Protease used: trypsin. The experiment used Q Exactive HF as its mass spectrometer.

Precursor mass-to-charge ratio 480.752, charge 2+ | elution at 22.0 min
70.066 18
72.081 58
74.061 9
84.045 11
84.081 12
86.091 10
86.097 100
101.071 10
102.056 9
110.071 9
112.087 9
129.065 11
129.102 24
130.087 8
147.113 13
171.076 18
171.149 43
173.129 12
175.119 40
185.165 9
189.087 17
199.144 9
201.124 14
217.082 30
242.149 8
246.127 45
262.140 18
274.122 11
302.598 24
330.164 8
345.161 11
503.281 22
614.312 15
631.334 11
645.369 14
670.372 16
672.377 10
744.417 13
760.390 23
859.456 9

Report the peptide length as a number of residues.
9 residues in total.

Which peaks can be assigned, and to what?
147.113,y1
262.140,y2
503.281,y5
631.334,y6
744.417,y7
859.456,y8
217.082,b2
330.164,b3
129.102,y1-18
130.087,y1-17
614.312,y6-17
74.061,a1
189.087,a2
242.149,int GAI
84.045,Imm-Q-17
84.081,Imm-K-17
86.097,Imm-L/I
101.071,Imm-Q

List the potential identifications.
  TDIQGAIDK, probability 99%